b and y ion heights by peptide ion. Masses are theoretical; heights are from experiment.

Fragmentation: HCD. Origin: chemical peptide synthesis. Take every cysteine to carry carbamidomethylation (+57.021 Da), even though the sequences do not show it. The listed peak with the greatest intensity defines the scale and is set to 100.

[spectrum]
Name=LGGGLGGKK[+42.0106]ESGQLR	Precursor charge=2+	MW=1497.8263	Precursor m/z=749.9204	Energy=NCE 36
ProductMz | rel. int. | Annotation
171.113 | 6 | b2
175.119 | 15 | y1
228.134 | 6 | b3
285.156 | 30 | b4
288.203 | 5 | y2
398.240 | 2 | b5
416.262 | 2 | y3
430.235 | 1 | y7(2+)
470.267 | 2 | b10(2+)
473.283 | 10 | y4
494.283 | 10 | y8(2+)
522.793 | 9 | y9(2+)
542.293 | 7 | b12(2+)
551.304 | 29 | y10(2+)
560.315 | 36 | y5
607.846 | 14 | y11(2+)
636.357 | 16 | y12(2+)
640.378 | 5 | b8
664.868 | 22 | y13(2+)
689.358 | 42 | y6
693.378 | 46 | y14(2+)
810.483 | 2 | b9
859.463 | 66 | y7
939.526 | 4 | b10
987.558 | 15 | y8
1044.580 | 36 | y9
1083.579 | 4 | b12
1101.601 | 100 | y10
1211.638 | 1 | b13
1214.685 | 6 | y11
1328.728 | 4 | y13
1385.750 | 5 | y14

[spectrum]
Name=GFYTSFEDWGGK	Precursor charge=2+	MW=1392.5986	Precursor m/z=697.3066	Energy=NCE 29
ProductMz | rel. int. | Annotation
147.113 | 4 | y1
204.134 | 6 | y2
205.097 | 24 | b2
261.156 | 19 | y3
368.160 | 15 | b3
447.235 | 35 | y4
469.208 | 9 | b4
562.262 | 15 | y5
595.262 | 2 | y10(2+)
691.305 | 22 | y6
838.373 | 45 | y7
925.405 | 100 | y8
1026.453 | 98 | y9
1189.516 | 36 | y10

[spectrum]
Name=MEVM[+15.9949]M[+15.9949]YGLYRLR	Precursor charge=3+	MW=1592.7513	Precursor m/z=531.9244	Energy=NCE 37
ProductMz | rel. int. | Annotation
175.119 | 80 | y1
261.090 | 100 | b2
288.203 | 26 | y2
389.240 | 20 | y6(2+)
470.772 | 57 | y7(2+)
544.289 | 37 | y8(2+)
617.807 | 26 | y9(2+)
667.341 | 26 | y10(2+)
731.863 | 17 | y11(2+)
777.473 | 11 | y6
940.536 | 9 | y7

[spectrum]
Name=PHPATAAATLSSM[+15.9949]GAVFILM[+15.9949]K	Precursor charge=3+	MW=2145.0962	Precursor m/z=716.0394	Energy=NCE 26
ProductMz | rel. int. | Annotation
147.113 | 30 | y1
235.119 | 72 | b2
294.148 | 33 | y2
323.669 | 7 | b7(2+)
407.232 | 54 | y3
409.711 | 30 | b9(2+)
504.257 | 7 | b5
520.316 | 13 | y4
521.277 | 9 | y9(2+)
564.793 | 13 | y10(2+)
608.309 | 28 | y11(2+)
646.331 | 28 | b7
655.314 | 33 | b14(2+)
667.385 | 59 | y5
690.832 | 39 | b15(2+)
717.368 | 59 | b8
740.367 | 39 | b16(2+)
766.453 | 46 | y6
813.901 | 11 | b17(2+)
818.416 | 57 | b9
837.490 | 11 | y7
870.443 | 28 | b18(2+)
894.512 | 100 | y8
931.500 | 30 | b10
956.500 | 13 | y19(2+)
1018.532 | 30 | b11
1041.547 | 33 | y9
1128.579 | 43 | y10
1215.611 | 61 | y11

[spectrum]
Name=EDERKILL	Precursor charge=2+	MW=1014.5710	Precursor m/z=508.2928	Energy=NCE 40
ProductMz | rel. int. | Annotation
132.102 | 30 | y1
245.077 | 9 | b2
245.186 | 37 | y2
321.737 | 4 | y5(2+)
374.119 | 2 | b3
386.203 | 23 | b6(2+)
386.258 | 14 | y6(2+)
442.745 | 14 | b7(2+)
443.771 | 5 | y7(2+)
530.221 | 19 | b4
642.466 | 6 | y5
658.315 | 100 | b5
771.400 | 39 | b6
771.509 | 7 | y6
884.484 | 9 | b7
886.536 | 12 | y7